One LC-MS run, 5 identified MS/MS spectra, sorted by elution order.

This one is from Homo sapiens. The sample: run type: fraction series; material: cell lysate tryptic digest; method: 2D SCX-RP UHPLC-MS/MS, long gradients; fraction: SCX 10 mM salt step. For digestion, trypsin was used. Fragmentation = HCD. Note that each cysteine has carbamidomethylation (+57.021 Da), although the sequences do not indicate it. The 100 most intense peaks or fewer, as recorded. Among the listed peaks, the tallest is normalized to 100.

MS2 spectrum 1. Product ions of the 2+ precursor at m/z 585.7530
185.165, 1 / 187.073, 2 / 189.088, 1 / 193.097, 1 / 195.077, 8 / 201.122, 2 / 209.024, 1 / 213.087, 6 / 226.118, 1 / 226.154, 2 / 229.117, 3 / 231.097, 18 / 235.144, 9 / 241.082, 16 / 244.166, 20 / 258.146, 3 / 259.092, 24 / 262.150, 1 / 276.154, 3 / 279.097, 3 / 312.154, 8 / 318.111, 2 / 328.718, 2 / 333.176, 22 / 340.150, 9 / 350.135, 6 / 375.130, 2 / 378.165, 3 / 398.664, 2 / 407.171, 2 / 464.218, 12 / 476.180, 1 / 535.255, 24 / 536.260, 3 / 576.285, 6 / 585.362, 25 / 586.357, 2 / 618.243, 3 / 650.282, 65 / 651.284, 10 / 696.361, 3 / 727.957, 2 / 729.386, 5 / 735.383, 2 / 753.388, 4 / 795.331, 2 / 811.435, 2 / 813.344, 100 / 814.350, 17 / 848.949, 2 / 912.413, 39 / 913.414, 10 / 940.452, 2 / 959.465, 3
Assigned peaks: 276.15 y2, 333.18 y3, 464.22 y4, 535.26 y5, 650.28 y6, 813.34 y7, 407.17 y7++, 912.41 y8, 259.09 b2, 258.15 y2-H2O, 795.33 y7-H2O, 398.66 y7-NH3++, 241.08 b2-H2O, 340.15 b3-H2O, 618.24 b5-H2O, 231.10 a2, 187.07 DA internal, 201.12 Q[Deamidated]V-CO internal, 229.12 Q[Deamidated]V internal, 279.10 YD internal, 318.11 DAM internal, 350.14 YDA internal, 375.13 DAMG internal, 378.17 VYD internal, 536.26 y5 isotope, 651.28 y6 isotope, 814.35 y7 isotope, 913.41 y8 isotope
Suggested sequence: EQ[Deamidated]VYDAMGEK (prob. 99%)
Precursor mass error: +0.3 ppm; Backbone bonds with an ion: 7 of 9

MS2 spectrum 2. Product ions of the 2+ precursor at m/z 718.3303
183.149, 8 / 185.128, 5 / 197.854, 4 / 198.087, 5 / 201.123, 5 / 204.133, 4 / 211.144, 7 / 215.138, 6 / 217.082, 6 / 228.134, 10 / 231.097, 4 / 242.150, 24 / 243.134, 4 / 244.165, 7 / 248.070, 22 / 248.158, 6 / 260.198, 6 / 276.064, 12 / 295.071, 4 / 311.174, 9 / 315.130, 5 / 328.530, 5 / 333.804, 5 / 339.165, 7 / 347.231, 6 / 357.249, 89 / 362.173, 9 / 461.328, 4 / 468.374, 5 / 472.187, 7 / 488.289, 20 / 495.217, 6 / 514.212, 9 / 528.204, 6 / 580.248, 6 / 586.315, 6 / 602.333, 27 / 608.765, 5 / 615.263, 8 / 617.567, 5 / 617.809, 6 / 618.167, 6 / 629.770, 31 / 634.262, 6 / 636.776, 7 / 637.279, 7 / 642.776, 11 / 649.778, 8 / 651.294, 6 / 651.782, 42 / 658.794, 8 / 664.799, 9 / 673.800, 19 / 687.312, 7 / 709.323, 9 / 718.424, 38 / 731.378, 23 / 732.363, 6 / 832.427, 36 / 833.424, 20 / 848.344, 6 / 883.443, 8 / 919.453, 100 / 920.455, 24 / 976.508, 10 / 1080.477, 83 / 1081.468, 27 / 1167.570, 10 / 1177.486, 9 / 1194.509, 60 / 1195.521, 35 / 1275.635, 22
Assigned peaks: 260.20 y2, 357.25 y3, 488.29 y4, 602.33 y5, 731.38 y6, 832.43 y7, 919.45 y8, 1194.51 y10, 242.15 b3, 1177.49 y10-NH3, 673.80 y12-H2O++, 339.17 b4-H2O, 709.32 parent-H2O++, 183.15 PI-CO internal, 211.14 PI internal, 231.10 TE internal, 248.07 CS internal, 276.06 N[Deamidated]C internal, 472.19 ENMP internal, 833.42 y7 isotope, 920.46 y8 isotope, 1195.52 y10 isotope
Suggested sequence: AGLN[Deamidated]CSTENMPIK (prob. 99%)
Precursor mass error: -1.6 ppm; Backbone bonds with an ion: 8 of 12

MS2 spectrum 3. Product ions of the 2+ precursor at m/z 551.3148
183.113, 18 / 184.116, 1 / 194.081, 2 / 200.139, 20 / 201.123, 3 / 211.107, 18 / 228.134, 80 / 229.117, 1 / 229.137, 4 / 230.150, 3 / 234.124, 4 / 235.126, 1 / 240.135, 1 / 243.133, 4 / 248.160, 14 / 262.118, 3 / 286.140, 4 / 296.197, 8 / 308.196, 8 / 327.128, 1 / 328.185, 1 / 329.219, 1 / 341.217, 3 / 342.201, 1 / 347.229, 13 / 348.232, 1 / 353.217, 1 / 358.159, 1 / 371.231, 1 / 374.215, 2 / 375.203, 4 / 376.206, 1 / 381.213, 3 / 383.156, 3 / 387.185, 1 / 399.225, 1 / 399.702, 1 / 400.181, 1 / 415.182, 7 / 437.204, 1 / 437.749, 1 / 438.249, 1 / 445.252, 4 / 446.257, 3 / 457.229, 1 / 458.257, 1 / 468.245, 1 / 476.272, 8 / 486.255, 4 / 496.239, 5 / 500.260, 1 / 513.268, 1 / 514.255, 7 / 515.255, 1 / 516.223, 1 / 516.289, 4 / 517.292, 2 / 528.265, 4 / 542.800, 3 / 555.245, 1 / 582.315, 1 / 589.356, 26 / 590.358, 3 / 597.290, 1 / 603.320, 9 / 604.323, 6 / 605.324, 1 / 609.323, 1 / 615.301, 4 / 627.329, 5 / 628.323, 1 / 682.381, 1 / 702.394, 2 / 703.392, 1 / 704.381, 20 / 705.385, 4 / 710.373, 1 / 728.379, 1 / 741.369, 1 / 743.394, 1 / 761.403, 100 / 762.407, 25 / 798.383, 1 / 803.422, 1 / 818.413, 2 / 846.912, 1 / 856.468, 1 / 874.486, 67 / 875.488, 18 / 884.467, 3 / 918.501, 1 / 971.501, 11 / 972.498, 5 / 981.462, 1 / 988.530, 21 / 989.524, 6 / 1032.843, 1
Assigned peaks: 248.16 y2, 347.23 y3, 476.27 y4, 589.36 y5, 704.38 y6, 761.40 y7, 874.49 y8, 437.75 y8++, 988.53 y9, 228.13 b2, 341.22 b3, 513.27 b5, 230.15 y2-H2O, 329.22 y3-H2O, 458.26 y4-H2O, 743.39 y7-H2O, 971.50 y9-NH3, 486.26 y9-NH3++, 211.11 b2-NH3, 381.21 b4-NH3, 496.24 b5-NH3, 609.32 b6-NH3, 200.14 a2, 542.80 parent-NH3++, 183.11 VT-H2O internal, 201.12 VT internal, 229.12 DL internal, 243.13 LQ[Deamidated] internal, 286.14 IGD internal, 342.20 LQ[Deamidated]V internal, 358.16 DLQ[Deamidated] internal, 399.23 IGDL internal, 400.18 NIGD internal, 415.18 GDLQ[Deamidated] internal, 457.23 DLQ[Deamidated]V internal, 184.12 VT-H2O internal isotope, 229.14 b2 isotope, 348.23 y3 isotope, 438.25 y8++ isotope, 590.36 y5 isotope, 705.39 y6 isotope, 762.41 y7 isotope, 875.49 y8 isotope, 972.50 y9-NH3 isotope
Suggested sequence: LNIGDLQ[Deamidated]VTK (prob. 99%)
Precursor mass error: +6.6 ppm; Backbone bonds with an ion: 8 of 9

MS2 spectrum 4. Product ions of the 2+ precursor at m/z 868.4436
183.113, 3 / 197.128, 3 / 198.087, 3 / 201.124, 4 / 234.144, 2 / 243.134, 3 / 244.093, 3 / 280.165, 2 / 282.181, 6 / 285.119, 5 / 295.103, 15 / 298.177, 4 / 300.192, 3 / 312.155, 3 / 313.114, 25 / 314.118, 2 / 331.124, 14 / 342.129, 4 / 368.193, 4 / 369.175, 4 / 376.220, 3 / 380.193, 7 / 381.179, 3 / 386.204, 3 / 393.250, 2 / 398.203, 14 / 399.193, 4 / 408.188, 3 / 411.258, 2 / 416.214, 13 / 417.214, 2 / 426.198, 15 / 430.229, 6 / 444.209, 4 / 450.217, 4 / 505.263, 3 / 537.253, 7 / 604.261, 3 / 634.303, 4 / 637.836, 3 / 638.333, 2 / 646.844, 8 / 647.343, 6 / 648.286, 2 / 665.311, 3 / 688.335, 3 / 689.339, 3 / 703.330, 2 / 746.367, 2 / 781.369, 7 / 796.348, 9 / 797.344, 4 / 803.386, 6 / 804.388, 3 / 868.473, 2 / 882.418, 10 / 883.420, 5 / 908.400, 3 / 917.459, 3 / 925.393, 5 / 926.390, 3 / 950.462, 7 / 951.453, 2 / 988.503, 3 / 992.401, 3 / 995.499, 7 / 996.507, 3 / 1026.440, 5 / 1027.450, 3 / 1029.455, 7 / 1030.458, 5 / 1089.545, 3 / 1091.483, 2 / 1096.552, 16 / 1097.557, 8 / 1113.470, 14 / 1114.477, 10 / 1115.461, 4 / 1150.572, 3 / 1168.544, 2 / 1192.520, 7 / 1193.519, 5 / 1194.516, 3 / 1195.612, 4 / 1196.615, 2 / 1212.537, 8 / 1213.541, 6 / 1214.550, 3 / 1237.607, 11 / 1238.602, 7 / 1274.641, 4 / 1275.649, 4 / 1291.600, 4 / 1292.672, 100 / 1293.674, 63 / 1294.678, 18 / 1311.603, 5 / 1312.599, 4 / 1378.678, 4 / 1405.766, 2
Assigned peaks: 376.22 y4, 505.26 y5, 634.30 y6, 781.37 y7, 882.42 y8, 995.50 y9, 1096.55 y10, 1195.61 y11, 1292.67 y12, 646.84 y12++, 1405.77 y13, 244.09 b3, 331.12 b4, 444.21 b5, 1274.64 y12-H2O, 1275.65 y12-NH3, 637.84 y12-H2O++, 313.11 b4-H2O, 426.20 b5-H2O, 416.21 a5, 183.11 SI-H2O internal, 197.13 PV internal, 201.12 SI internal, 280.17 SIP-H2O internal, 298.18 SIP internal, 411.26 IPVT internal, 314.12 b4-H2O isotope, 417.21 a5 isotope, 638.33 y12-H2O++ isotope, 647.34 y12++ isotope, 883.42 y8 isotope, 996.51 y9 isotope, 1097.56 y10 isotope, 1196.62 y11 isotope, 1293.67 y12 isotope, 1294.68 y12 2nd isotope
Suggested sequence: EGGSIPVTLTFQ[Deamidated]EATGK (prob. 99%)
Precursor mass error: +2.9 ppm; Backbone bonds with an ion: 11 of 16

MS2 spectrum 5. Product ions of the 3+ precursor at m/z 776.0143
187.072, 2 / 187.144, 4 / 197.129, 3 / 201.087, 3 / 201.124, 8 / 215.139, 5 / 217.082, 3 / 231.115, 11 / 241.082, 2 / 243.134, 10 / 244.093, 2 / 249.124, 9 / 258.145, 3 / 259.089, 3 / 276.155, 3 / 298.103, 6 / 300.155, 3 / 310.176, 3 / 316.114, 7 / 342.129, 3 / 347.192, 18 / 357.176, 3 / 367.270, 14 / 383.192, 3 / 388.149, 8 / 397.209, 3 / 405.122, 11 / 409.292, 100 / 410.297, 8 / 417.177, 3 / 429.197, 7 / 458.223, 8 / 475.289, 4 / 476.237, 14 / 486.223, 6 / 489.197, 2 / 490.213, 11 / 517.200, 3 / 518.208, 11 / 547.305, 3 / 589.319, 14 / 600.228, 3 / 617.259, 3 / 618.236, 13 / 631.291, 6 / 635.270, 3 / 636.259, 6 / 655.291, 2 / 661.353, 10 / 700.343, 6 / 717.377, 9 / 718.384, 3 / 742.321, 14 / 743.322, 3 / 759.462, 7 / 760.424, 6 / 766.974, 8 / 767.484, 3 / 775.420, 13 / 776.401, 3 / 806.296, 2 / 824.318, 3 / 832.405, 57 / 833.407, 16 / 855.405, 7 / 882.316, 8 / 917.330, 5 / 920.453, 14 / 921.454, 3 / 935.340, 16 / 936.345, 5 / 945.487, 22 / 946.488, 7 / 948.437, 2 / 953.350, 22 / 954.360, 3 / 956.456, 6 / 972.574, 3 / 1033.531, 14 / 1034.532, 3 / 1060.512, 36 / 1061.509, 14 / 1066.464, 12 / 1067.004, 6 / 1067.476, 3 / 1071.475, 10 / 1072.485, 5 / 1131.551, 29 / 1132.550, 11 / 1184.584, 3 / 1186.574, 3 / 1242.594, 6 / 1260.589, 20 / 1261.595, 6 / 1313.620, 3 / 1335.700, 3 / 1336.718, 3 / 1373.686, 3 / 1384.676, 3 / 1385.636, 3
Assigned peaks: 276.16 y2, 347.19 y3, 476.24 y4, 589.32 y5, 717.38 y6, 832.41 y7, 945.49 y8, 1060.51 y9, 1131.55 y10, 1260.59 y11, 1373.69 y12, 636.26 b5, 882.32 b7, 953.35 b8, 258.15 y2-H2O, 458.22 y4-H2O, 700.34 y6-NH3, 1242.59 y11-H2O, 388.15 b3-H2O, 517.20 b4-H2O, 618.24 b5-H2O, 935.34 b8-H2O, 249.12 a2, 187.07 DA internal, 201.09 Q[Deamidated]A internal, 215.14 LQ[Deamidated]-CO internal, 243.13 LQ[Deamidated] internal, 244.09 DQ internal, 300.16 DAL internal, 316.11 Q[Deamidated]AD internal, 357.18 IDQ internal, 429.20 DALQ[Deamidated] internal, 486.22 DQLE internal, 718.38 y6 isotope, 833.41 y7 isotope, 936.35 b8-H2O isotope, 946.49 y8 isotope, 954.36 b8 isotope, 1061.51 y9 isotope, 1132.55 y10 isotope, 1261.60 y11 isotope
Suggested sequence: EFEETMDALQ[Deamidated]ADIDQLEAEK (prob. 98%)
Precursor mass error: +0.2 ppm; Backbone bonds with an ion: 13 of 19